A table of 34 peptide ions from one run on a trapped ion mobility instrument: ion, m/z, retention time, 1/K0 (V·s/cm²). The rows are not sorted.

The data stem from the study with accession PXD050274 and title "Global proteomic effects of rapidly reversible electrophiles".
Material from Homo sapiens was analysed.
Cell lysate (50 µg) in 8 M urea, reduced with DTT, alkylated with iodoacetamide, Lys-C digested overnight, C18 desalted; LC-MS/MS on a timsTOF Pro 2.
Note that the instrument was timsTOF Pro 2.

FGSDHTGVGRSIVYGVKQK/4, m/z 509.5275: 22.3 min, 1/K0 0.822
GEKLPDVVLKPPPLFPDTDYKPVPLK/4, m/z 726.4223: 39.3 min, 1/K0 1.037
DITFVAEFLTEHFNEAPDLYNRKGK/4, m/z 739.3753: 47.7 min, 1/K0 0.910
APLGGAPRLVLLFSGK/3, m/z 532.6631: 41.2 min, 1/K0 0.871
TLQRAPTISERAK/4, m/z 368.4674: 17.0 min, 1/K0 0.710
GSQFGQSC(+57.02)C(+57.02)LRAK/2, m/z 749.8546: 19.2 min, 1/K0 1.033
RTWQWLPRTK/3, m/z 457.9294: 27.0 min, 1/K0 0.733
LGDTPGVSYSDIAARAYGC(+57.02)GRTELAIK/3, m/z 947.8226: 35.4 min, 1/K0 1.142
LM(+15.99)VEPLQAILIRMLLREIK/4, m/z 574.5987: 54.2 min, 1/K0 0.859
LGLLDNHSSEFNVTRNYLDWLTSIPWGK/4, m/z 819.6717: 52.9 min, 1/K0 0.871
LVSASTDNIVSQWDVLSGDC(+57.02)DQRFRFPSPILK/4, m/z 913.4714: 45.3 min, 1/K0 1.057
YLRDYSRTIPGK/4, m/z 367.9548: 20.8 min, 1/K0 0.725
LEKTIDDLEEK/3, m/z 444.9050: 22.9 min, 1/K0 0.793
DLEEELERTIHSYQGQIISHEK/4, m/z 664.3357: 42.3 min, 1/K0 0.875
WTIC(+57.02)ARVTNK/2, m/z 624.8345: 24.9 min, 1/K0 0.939
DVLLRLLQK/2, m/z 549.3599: 36.6 min, 1/K0 0.901
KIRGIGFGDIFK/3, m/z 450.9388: 33.3 min, 1/K0 0.769
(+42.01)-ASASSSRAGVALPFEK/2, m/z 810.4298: 32.7 min, 1/K0 1.109
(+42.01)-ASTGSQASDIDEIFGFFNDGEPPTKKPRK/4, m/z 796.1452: 43.3 min, 1/K0 0.928
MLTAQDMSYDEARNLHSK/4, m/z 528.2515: 26.0 min, 1/K0 0.778
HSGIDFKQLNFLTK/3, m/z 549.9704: 35.2 min, 1/K0 0.844
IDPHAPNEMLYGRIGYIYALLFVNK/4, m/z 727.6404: 51.5 min, 1/K0 0.848
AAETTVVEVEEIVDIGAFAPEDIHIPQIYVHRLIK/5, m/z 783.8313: 50.4 min, 1/K0 0.980
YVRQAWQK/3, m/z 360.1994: 17.1 min, 1/K0 0.715
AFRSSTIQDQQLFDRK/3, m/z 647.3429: 25.6 min, 1/K0 0.911
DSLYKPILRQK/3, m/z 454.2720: 23.3 min, 1/K0 0.765
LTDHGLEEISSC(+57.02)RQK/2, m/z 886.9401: 21.3 min, 1/K0 1.138
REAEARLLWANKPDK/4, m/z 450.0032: 22.2 min, 1/K0 0.810
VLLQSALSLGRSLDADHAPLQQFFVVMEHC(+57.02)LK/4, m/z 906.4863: 51.5 min, 1/K0 1.120
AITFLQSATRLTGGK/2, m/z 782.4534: 34.4 min, 1/K0 1.091
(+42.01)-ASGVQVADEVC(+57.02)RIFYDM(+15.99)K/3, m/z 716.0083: 46.8 min, 1/K0 0.925
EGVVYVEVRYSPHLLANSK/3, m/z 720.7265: 31.7 min, 1/K0 0.964
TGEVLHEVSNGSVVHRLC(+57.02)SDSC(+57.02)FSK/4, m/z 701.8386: 28.4 min, 1/K0 0.935
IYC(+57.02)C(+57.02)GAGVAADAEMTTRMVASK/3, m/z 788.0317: 32.6 min, 1/K0 1.059